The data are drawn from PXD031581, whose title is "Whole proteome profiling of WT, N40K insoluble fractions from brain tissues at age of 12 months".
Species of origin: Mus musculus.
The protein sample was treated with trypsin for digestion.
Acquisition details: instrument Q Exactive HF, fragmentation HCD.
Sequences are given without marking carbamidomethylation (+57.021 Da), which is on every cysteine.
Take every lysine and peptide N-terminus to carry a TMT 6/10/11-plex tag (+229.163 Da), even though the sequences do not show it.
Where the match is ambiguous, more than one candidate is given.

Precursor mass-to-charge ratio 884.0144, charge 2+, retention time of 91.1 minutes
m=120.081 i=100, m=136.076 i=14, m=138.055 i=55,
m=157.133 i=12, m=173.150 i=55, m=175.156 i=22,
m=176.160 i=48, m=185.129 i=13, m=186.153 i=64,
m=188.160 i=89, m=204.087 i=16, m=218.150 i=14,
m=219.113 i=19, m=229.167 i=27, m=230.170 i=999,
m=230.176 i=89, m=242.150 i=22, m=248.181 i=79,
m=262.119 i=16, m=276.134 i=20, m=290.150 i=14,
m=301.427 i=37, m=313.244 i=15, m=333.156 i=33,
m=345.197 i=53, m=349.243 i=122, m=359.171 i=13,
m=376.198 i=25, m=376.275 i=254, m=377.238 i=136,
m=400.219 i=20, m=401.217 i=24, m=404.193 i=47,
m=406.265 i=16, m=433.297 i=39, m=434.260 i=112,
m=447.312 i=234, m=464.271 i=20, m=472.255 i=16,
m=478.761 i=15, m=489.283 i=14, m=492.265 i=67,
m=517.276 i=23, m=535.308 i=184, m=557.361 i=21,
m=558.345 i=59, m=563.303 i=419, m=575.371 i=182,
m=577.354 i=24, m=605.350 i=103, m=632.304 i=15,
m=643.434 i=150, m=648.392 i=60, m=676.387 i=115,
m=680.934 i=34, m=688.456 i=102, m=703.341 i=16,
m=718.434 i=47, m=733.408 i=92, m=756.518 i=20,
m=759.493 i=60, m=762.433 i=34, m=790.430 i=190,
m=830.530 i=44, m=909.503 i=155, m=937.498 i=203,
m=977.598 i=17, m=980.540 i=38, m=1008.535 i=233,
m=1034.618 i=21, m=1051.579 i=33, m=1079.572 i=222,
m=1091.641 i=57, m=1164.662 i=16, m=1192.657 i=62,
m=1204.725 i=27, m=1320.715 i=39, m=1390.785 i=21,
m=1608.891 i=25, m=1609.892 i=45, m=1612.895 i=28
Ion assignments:
230.170,whole tag
563.303,b3
376.275,y1
447.312,y2
1008.535,b8
1079.572,b9
937.498,b7
790.430,b6
535.308,a3
575.371,y3
909.503,a7
377.238,b1
349.243,a1
676.387,b4
434.260,b2
688.456,y4
120.081,imm F
733.408,b5
1192.657,b10
648.392,a4
759.493,y5
558.345,y3-NH3
1091.641,y9
830.530,y6
1320.715,b11
980.540,a8
762.433,a6
333.156,int(GGFA)
1051.579,a9
1204.725,y10
242.150,int(IQ)
557.361,y3-H2O
1390.785,y12
1034.618,y8
276.134,int(GFA)
219.113,int(FA)
977.598,y7
262.119,int(GGF)
406.265,a2
1164.662,a10
290.150,int(FAA)
185.129,int(AI)
157.133,int(AI-CO)
Best candidate: FGELGGFAAIQAK
How sure: 99%
Runners-up: none close
Formula: C77[13C]8H133N17[15N]2O21
Monoisotopic mass: 1766.0133 Da
Precursor error: +0.6 ppm
Matched intensity: 76%
Order not fixed by the main ion series: none